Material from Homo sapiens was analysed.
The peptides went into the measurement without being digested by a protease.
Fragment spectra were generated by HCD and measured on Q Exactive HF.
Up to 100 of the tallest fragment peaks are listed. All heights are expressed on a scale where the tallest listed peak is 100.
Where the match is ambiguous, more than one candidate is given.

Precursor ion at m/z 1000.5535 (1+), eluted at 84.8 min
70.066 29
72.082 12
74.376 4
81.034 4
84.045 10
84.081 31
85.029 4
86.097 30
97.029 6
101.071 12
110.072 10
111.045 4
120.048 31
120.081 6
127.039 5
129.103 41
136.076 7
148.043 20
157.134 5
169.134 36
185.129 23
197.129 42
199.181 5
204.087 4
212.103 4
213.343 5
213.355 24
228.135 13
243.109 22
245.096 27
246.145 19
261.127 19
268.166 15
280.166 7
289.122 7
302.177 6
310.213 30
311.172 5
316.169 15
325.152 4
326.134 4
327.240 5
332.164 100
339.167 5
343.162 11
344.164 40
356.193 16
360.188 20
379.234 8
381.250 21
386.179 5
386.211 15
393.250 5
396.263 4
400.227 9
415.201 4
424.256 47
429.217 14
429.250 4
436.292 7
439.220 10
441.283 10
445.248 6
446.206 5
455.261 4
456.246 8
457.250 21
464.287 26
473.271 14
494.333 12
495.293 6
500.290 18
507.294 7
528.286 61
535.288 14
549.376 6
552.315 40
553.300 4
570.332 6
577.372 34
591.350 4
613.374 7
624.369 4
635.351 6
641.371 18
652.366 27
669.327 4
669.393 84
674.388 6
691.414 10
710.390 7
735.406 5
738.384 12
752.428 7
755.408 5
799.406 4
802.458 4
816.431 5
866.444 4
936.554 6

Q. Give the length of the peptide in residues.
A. 9 residues.

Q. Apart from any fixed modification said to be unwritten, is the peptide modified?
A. Affirmative: oxidation on M3.

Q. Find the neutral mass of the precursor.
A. 999.546 Da, i.e. (m/z − 1.00728) × 1.

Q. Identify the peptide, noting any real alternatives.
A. ALM[Oxidation]PVLNQV, firm, 99%

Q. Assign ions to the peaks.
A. P immonium = 70.066; V immonium = 72.082; Q-NH3 immonium = 84.045; L/I immonium = 86.097; Q immonium = 101.071; a2 = 157.134; b2 = 185.129; y2-H2O = 228.135; y2 = 246.145; b3-CH4SO = 268.166; int(PVL) = 310.213; b3 = 332.164; int(M[Oxidation]PV) = 344.164; int(LNQ) = 356.193; y3 = 360.188; int(PVLN) = 424.256; b4 = 429.217; y4-H2O = 455.261; y4-NH3 = 456.246; int(LM[Oxidation]PV) = 457.250; b5-CH4SO = 464.287; y4 = 473.271; a5 = 500.290; b5 = 528.286; int(PVLNQ) = 552.315; b6-CH4SO = 577.372; a6 = 613.374; b6 = 641.371; y6-NH3 = 652.366; y6 = 669.393; b7-CH4SO = 691.414; b7-NH3 = 738.384; y7-CH4SO = 752.428; b7 = 755.408; y7-NH3 = 799.406; y7 = 816.431; b8-NH3 = 866.444; parent-CH4SO = 936.554

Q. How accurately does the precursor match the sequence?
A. Theoretical m/z = 1000.5496, thus error = +3.9 ppm.

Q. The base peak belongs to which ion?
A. At m/z 332.164 the ion is b3, which denotes the first 3 residues (ALM), charge 1+.

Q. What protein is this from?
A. Exosome complex component MTR3 (EXOSC6, Q5RKV6), residues 214 to 222.